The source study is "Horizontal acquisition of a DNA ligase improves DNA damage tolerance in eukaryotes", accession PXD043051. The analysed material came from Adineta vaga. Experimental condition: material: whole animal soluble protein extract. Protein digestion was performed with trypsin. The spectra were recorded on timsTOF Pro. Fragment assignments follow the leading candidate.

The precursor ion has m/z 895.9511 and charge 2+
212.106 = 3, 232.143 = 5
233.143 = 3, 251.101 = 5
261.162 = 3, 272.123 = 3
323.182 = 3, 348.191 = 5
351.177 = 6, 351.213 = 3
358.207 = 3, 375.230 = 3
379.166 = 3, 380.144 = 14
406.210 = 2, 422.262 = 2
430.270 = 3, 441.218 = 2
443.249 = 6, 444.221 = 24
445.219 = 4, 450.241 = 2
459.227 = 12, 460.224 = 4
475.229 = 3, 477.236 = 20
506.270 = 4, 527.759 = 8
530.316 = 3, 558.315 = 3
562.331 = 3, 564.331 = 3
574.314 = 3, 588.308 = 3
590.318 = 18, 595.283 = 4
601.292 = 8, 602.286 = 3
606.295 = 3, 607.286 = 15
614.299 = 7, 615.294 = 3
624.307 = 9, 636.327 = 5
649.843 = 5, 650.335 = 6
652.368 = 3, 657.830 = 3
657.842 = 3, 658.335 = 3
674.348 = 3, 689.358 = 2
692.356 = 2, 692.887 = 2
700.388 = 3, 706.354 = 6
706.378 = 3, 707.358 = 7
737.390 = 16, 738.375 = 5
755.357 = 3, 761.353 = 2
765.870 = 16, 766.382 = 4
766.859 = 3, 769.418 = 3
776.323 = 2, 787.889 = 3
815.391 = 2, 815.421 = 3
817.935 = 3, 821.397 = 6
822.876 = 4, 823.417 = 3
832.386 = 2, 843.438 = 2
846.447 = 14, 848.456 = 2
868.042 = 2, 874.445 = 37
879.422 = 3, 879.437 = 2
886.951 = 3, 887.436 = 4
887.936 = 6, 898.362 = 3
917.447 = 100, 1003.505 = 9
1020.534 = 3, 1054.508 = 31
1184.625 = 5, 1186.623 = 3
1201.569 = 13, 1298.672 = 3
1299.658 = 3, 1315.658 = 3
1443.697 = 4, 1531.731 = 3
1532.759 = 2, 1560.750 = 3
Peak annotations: no ion series assigned
Candidate peptides: unassigned
Measured neutral mass: 1789.888 Da